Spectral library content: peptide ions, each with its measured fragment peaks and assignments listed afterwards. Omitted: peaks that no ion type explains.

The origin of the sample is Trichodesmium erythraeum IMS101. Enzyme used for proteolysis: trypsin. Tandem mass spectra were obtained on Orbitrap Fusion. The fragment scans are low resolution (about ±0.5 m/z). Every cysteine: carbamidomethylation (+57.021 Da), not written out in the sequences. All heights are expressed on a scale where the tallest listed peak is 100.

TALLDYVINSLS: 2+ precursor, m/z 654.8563
889.5 <10> <b(8)>; 776.4 <69> <b(7)>; 759.4 <18> <b(7)-H2O iso1>; 758.4 <29> <b(7)-H2O>; 678.3 <13> <b(6) iso1>; 677.3 <40> <b(6)>; 659.3 <30> <b(6)-H2O>; 514.3 <26> <b(5)>
496.3 <23> <b(5)-H2O>; 402.1 <9> <y(4)-H2O>; 399.2 <13> <b(4)>; 288.2 <13> <y(3)-H2O>; 286.2 <53> <b(3)>; 219.2 <16> <y(2)>; 201.2 <24> <y(2)-H2O>; 173.1 <100> <b(2)>
145.1 <44> <a(2)>; 136.1 <14> <Y immonium>
Probability correct: 99%

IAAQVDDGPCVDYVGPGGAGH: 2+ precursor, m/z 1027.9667
1188.5 <12> <y(12)>; 929.4 <17> <y(10)>; 839.4 <13> <a(9)>; 814.3 <21> <y(9)>; 685.3 <25> <a(7)>; 651.3 <23> <y(8)>; 598.3 <11> <b(6)>; 552.2 <100> <y(7)>
495.3 <15> <y(6)>; 341.2 <20> <y(4)>; 284.1 <12> <y(3)>; 213.1 <11> <y(2)>; 185.2 <39> <b(2)>
Probability correct: 99%